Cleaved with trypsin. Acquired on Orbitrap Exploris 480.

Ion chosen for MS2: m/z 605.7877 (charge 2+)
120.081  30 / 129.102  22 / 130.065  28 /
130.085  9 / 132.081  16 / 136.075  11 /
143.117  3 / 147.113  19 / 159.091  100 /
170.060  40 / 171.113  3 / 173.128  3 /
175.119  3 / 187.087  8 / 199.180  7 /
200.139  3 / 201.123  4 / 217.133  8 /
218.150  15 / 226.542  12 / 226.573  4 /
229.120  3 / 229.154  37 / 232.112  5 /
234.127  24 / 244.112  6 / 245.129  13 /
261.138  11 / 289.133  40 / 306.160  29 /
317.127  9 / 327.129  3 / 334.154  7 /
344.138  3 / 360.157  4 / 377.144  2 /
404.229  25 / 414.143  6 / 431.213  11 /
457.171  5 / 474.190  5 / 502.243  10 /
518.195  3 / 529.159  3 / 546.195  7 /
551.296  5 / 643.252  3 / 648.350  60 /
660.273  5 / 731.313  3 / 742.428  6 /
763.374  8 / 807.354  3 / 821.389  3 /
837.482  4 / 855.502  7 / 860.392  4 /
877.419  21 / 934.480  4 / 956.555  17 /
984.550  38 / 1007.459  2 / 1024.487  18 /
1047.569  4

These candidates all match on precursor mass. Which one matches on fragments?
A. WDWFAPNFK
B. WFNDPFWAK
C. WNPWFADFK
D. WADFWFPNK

The answer is WFNDPFWAK, option B. b and y ions matched to peaks: 2 for A, 11 for B, 2 for C and 2 for D.

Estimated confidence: almost certain
Peak assignments:
* 120.081 = immonium F
* 129.102 = y1-H2O
* 130.085 = y1-NH3
* 147.113 = y1
* 159.091 = immonium W
* 200.139 = y2-H2O
* 201.123 = y2-NH3
* 217.133 = int PF-CO
* 218.150 = y2
* 245.129 = int PF
* 306.160 = a2
* 327.129 = int NDP
* 334.154 = b2
* 360.157 = int DPF
* 377.144 = int FND
* 404.229 = y3
* 502.243 = int PFWA
* 546.195 = b4-NH3
* 551.296 = y4
* 643.252 = b5-NH3
* 648.350 = y5
* 660.273 = b5
* 763.374 = y6
* 807.354 = b6
* 860.392 = y7-NH3
* 877.419 = y7
* 1007.459 = y8-NH3
* 1024.487 = y8